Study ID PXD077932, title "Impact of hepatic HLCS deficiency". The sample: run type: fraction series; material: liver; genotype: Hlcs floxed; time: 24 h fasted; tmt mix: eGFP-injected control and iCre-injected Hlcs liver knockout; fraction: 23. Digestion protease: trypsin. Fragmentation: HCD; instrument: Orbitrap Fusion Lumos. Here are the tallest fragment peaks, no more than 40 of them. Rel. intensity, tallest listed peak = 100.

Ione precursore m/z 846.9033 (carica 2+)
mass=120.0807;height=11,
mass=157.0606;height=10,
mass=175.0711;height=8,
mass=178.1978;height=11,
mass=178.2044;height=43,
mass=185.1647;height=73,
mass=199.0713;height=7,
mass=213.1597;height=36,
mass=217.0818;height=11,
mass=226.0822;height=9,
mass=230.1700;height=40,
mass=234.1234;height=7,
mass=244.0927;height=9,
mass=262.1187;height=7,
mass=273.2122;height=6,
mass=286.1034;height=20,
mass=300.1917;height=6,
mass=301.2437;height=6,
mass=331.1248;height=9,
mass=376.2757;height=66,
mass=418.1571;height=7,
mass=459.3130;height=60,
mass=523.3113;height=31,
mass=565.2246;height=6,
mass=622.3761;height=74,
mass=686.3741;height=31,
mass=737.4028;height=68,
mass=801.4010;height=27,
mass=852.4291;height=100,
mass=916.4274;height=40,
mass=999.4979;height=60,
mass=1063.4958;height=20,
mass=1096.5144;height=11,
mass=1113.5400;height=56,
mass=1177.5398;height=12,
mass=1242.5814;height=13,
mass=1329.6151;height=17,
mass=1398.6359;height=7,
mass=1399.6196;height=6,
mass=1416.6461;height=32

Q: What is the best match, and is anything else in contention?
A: LVSSENFDDYM[Oxidation]K[TMT6plex] (99%)

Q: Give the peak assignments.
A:
120.0807,immonium F
185.1647,a2
213.1597,b2
230.1700,intact tag
300.1917,b3
331.1248,internal SEN
376.2757,y1
418.1571,internal SSEN
459.3130,y2-CH4SO
523.3113,y2
622.3761,y3-CH4SO
686.3741,y3
737.4028,y4-CH4SO
801.4010,y4
852.4291,y5-CH4SO
916.4274,y5
999.4979,y6-CH4SO
1063.4958,y6
1113.5400,y7-CH4SO
1177.5398,y7
1242.5814,y8-CH4SO
1329.6151,y9-CH4SO
1416.6461,y10-CH4SO

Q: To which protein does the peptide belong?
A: Fatty acid-binding protein, adipocyte (Fabp4, P04117), residues 11 to 22.

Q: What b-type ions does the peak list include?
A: b2 and b3.

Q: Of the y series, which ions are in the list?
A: y1, y2, y3, y4, y5, y6 and y7.

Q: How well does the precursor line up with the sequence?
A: Calculated m/z 846.9030 implies an error of +0.3 ppm.